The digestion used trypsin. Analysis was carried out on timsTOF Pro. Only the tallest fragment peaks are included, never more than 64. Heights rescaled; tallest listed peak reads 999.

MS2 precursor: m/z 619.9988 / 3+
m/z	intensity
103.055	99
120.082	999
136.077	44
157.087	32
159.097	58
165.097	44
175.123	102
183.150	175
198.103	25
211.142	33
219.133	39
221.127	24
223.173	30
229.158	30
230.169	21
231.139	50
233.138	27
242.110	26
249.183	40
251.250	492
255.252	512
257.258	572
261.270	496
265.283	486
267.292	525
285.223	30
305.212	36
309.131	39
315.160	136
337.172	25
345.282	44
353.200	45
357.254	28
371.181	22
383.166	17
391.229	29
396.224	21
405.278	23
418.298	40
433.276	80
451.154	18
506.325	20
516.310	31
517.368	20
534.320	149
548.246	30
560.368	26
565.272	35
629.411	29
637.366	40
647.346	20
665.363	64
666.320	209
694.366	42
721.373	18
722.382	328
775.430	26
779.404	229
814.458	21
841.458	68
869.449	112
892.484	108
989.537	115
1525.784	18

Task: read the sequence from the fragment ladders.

Precursor neutral mass is 1856.975 Da (m/z 619.9988, charge state 3+).

Reading the y ions from the C-terminus, with water plus a proton (19.018) as the start:
y? 565.272: +546.254 = a stretch that the mass alone does not identify
y? 666.320: +101.048 = T
y? 779.404: +113.084 = L/I
y? 892.484: +113.080 = L/I
y? 989.537: +97.053 = P
Intact peptide (MH+) less the final y ion: 868.44 = a stretch that the mass alone does not identify

Here is the b series, read from the N-terminus and starting from a proton (1.007):
b1 433.276: +432.269 = Q with the terminal +304.21
b2 534.320: +101.044 = T
b3 665.363: +131.043 = M
b4 722.382: +57.019 = G
b5 869.449: +147.067 = F

Result: [+304.2071]-QTMGFPLLT[gap 546.254], incomplete where a mass is shown. Read L as L or I.

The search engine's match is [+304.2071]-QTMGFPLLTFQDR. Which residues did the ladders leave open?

Gap 546.254 -> FQDR (546.255)
Calculated mass 1856.978 Da; observed 1856.975 Da.

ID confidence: firm
Identified fragments: 565.272 y4 | 666.320 y5 | 779.404 y6 | 892.484 y7 | 989.537 y8 | 433.276 b1 | 534.320 b2 | 665.363 b3 | 722.382 b4 | 869.449 b5 | 548.246 y4-NH3 | 516.310 b2-H2O | 647.346 b3-H2O | 405.278 a1 | 506.325 a2 | 637.366 a3 | 841.458 a5 | 120.082 imm. F | 305.212 intact tag